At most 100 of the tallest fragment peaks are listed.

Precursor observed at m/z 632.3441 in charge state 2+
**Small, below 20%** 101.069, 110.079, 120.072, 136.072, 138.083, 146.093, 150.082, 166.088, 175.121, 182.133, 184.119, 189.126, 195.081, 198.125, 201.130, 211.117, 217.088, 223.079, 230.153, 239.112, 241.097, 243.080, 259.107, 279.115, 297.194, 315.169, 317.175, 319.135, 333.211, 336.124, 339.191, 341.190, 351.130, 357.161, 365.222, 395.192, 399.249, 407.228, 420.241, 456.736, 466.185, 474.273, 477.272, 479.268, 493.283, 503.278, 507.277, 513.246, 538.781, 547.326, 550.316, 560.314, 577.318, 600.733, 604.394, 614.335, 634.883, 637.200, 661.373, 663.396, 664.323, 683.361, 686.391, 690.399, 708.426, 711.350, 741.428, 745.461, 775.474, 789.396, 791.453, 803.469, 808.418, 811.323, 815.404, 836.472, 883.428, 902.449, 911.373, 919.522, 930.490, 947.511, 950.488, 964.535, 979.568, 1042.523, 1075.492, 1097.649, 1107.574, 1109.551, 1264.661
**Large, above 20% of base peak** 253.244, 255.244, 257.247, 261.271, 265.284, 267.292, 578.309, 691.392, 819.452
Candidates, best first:
  [TMTpro]-DSAIQQQVA (confidence 95%)
Elemental formula: C47[13C]7H91N13[15N]2O19
Share of listed intensity explained: 31%
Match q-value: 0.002
Precursor neutral mass: 1262.674 Da
Peptide ends: one end was not made by the enzyme
Order not shown by the fragments: V8-A9
Interpreted peaks: 189.126: y2; 420.241: b1; 507.277: b2; 550.316: a3; 578.309: b3; 663.396: a4; 686.391: y6; 691.392: b4; 791.453: a5; 819.452: b5; 919.522: a6; 930.490: b6-17; 947.511: b6

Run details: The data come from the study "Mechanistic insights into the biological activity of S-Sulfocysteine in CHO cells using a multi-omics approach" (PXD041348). The sample was prepared from Cricetulus griseus. Sample details: run type: fraction series; strain: CHO-K1 GS; material: cells; extract: tryptic peptides, high pH reversed-phase fraction; fraction: fraction 1. The digestion used trypsin. Instrument | timsTOF Pro.